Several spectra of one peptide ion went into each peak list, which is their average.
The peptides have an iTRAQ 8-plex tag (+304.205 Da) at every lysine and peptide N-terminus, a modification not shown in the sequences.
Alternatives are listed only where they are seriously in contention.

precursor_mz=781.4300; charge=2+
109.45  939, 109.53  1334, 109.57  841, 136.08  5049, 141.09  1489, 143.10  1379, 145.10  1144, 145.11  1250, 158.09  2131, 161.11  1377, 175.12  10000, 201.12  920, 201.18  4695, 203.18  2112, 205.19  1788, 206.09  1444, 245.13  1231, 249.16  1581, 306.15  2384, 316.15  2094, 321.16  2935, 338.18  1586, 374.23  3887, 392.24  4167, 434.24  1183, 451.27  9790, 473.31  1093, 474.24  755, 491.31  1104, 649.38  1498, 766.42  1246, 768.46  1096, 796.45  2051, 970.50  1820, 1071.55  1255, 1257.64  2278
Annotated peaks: 175.12 y1 +R | 338.18 y2 +Y | 451.27 y3 +L | 766.42 y6 +LSD | 970.50 y8 +GF | 1071.55 y9 +T | 392.24 b1 +S | 491.31 b2 +V | 649.38 b4 +TG | 796.45 b5 +F | 158.09 y1-NH3 | 321.16 y2-NH3 | 434.24 y3-NH3 | 473.31 b2-H2O | 768.46 a5 | 201.12 int VT | 306.15 int TGF | 316.15 int LSD | 136.08 Y immonium
Match: SVTGFLSDLYR, 99%
Matched intensity: 64%; Backbone bonds with an ion: 8 of 10; Protein: DEAD-box ATP-dependent RNA helicase 3, chloroplastic (RH3, Q8L7S8); Taxon: Arabidopsis thaliana; Order not shown by the fragments: L6-D8

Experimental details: Sampled organism(s): Arabidopsis thaliana. For these spectra the fragmentation method was HCD.